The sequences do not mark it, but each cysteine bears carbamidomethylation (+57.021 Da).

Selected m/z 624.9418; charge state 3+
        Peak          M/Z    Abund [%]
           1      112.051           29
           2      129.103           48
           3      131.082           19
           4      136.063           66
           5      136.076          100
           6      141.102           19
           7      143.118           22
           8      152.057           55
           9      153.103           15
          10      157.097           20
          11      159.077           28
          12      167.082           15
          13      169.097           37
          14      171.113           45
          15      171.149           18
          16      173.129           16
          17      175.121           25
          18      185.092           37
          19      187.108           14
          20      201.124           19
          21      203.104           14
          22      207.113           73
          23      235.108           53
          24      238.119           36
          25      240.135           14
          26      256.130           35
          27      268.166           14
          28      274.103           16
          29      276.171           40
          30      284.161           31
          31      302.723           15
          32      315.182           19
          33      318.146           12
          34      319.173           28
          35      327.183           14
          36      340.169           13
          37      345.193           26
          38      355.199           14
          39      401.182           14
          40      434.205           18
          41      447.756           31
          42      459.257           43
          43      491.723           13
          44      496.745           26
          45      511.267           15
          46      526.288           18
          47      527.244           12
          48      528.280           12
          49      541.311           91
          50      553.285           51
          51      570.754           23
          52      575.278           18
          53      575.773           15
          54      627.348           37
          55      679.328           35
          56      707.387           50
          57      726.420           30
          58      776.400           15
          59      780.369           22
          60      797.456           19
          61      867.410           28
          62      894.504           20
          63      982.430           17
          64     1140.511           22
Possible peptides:
- YATTVVSADSTGS[Phospho]PHGSR (confidence 0.99)
Theoretical neutral mass: 1871.8051 Da
Error: -0.8 ppm
Matched intensity: 31%
Residues whose order the peaks leave open: Y1-A2, T3-S13, P14-H15, G16-S17
Marked peaks:
m/z 136.076: imm Y
m/z 175.121: y1
m/z 207.113: a2
m/z 235.108: b2
m/z 274.103: internal SAD
m/z 318.146: b3-H2O
m/z 319.173: y3
m/z 340.169: y7-H3PO4²⁺
m/z 434.205: y9-H3PO4²⁺
m/z 491.723: y10-H3PO4²⁺
m/z 527.244: y11-H3PO4²⁺
m/z 553.285: y5
m/z 570.754: y12-H3PO4²⁺
m/z 679.328: y7-H3PO4
m/z 780.369: y8-H3PO4
m/z 867.410: y9-H3PO4
m/z 982.430: y10-H3PO4
m/z 1140.511: y12-H3PO4

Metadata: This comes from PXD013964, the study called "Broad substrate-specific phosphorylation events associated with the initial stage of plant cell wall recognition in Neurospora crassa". Sample source (organism): Neurospora crassa. Conditions of this sample: strain: FGSC 2489; genotype: wild type; medium: Vogel's salts, pre-grown on 2% sucrose; treatment: D-xylose; dose: 2 mM; time: 2 minute; extract: IMAC phosphopeptide enrichment. Mass spectrometer used: Q Exactive.